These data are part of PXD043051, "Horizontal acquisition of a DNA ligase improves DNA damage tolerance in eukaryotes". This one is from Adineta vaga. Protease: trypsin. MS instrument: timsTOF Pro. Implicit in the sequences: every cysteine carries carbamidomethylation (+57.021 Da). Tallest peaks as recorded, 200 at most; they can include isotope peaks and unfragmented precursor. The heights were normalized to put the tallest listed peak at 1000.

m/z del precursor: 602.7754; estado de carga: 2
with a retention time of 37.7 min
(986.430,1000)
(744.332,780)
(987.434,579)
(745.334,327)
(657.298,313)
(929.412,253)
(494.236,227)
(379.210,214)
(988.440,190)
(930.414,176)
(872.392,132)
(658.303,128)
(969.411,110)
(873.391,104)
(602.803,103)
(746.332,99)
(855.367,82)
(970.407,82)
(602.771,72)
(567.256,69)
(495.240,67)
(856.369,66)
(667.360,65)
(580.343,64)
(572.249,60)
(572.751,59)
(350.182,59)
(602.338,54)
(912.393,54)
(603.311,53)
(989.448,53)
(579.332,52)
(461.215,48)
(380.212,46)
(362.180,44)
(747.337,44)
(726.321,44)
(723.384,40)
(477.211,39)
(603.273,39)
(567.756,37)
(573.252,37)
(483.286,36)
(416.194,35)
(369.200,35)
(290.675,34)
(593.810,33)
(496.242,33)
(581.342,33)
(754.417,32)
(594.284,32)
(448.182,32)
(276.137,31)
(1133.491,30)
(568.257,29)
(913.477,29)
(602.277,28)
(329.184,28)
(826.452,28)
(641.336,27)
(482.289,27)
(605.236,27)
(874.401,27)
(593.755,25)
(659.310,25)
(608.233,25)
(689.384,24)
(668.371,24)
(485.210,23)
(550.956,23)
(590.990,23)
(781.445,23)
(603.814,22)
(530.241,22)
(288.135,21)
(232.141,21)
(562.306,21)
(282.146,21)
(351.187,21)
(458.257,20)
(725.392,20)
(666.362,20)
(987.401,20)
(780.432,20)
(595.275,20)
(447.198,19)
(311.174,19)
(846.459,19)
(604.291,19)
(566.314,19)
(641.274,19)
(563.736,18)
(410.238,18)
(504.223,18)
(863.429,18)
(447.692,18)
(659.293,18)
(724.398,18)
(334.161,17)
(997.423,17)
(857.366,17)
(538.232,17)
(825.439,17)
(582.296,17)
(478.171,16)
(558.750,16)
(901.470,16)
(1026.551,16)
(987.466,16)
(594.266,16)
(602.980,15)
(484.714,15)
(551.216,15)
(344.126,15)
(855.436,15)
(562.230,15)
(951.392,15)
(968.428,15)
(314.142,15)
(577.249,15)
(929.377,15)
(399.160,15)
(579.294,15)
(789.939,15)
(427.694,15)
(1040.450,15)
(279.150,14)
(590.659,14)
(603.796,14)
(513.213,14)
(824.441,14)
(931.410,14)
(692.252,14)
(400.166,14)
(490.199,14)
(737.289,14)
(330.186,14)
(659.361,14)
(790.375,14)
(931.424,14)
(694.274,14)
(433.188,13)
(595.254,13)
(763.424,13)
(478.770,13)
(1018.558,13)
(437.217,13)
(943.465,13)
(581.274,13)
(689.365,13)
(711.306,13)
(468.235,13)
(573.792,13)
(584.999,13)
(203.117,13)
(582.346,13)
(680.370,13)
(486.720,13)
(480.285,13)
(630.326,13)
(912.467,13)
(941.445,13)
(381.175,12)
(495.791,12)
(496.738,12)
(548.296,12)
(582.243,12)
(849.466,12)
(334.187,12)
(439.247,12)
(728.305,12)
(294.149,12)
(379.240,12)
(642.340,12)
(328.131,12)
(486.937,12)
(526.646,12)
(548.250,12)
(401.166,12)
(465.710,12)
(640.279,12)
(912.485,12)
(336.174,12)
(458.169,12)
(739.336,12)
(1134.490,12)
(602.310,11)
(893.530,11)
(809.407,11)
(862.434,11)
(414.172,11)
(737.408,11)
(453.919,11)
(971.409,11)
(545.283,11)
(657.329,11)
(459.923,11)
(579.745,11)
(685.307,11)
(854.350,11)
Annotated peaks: 232.141 y2+, 379.210 y3+, 494.236 y4+, 657.298 y5+, 744.332 y6+, 872.392 y7+, 929.412 y8+, 986.430 y9+, 567.256 y10++, 276.137 b3+, 461.215 b5+, 548.250 b6+, 711.306 b7+, 362.180 y3-NH3+, 477.211 y4-NH3+, 640.279 y5-NH3+, 726.321 y6-H2O+, 855.367 y7-NH3+, 427.694 y7-H2O++, 912.393 y8-NH3+, 968.428 y9-H2O+, 969.411 y9-NH3+, 484.714 y9-H2O++, 485.210 y9-NH3++, 530.241 b6-H2O+, 594.266 precursor-NH3++, 602.771 precursor++, 380.212 y3+ M+1, 495.240 y4+ M+1, 496.242 y4+ M+2, 567.756 y10++ M+1, 568.257 y10++ M+2, 603.273 precursor++ M+1, 658.303 y5+ M+1, 659.310 y5+ M+2, 745.334 y6+ M+1, 746.332 y6+ M+2, 747.337 y6+ M+3, 856.369 y7-NH3+ M+1, 857.366 y7-NH3+ M+2, 873.391 y7+ M+1, 874.401 y7+ M+2, 930.414 y8+ M+1, 931.410 y8+ M+2, 931.424 y8+ M+2, 970.407 y9-NH3+ M+1, 971.409 y9-NH3+ M+2, 987.434 y9+ M+1, 988.440 y9+ M+2, 989.448 y9+ M+3
Potential peptides: {"AFGGQSYDFGR": "99%"}
Mods: none; Elemental formula: C54H73N15O17; Bond coverage: 9 of 10; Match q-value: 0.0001; Observed mass: 1203.536 Da; Residues the ladder does not order: G10-R11